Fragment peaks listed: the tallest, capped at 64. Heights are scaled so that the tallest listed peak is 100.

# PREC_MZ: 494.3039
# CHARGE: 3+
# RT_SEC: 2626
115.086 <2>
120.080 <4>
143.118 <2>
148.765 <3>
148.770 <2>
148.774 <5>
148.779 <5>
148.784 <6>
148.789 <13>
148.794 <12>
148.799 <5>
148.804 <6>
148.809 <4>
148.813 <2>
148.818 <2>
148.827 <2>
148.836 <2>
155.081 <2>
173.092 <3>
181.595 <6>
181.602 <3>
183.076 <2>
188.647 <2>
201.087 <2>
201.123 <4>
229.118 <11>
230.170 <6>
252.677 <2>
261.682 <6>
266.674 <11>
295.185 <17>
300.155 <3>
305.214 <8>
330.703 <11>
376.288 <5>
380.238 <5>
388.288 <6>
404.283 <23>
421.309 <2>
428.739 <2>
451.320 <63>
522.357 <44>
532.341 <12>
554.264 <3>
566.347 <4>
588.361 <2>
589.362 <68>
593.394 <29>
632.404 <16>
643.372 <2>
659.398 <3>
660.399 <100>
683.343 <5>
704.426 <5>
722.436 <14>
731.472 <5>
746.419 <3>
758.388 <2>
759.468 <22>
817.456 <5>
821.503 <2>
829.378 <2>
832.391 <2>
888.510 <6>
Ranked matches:
1. (tmtpro)-VQGAVEAAK(tmtpro) 0.99
Calculated monoisotopic mass: 1479.8906 Da; Mass error: -0.5 ppm; Matched intensity: 72%; Bond coverage: 8 of 8; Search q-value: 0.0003; Protein match: Carboxypeptidase Q (Cpq, Q9WVJ3); Neutral mass: 1479.890 Da
Annotation: 660.399 = b4, 589.362 = b3, 451.320 = y1, 522.357 = y2, 593.394 = y3, 404.283 = b1, 759.468 = b5, 632.404 = a4, 722.436 = y4, 532.341 = b2, 229.118 = int(VE), 305.214 = tag ion, 261.682 = y2++, 888.510 = b6, 704.426 = y4-H2O, 731.472 = a5, 376.288 = a1, 201.123 = int(VE-CO), 173.092 = int(EA-CO), 300.155 = int(AVE), 643.372 = b4-NH3, 183.076 = int(EA-H2O), 201.087 = int(EA), 821.503 = y5

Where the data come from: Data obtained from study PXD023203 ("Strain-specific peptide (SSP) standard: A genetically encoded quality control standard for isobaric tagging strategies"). Organism of origin: Mus musculus. Recorded for this sample: material: liver; mixed channels: liver from 8 mouse strains (129S1/SvImJ, A/J, C57BL/6J, CAST/EiJ, NOD/ShiLtJ, NZO/HlLtJ, PWK/PhJ, WSB/EiJ). Cleavage enzyme: trypsin. Fragmentation was carried out by HCD, with Orbitrap Eclipse as the instrument.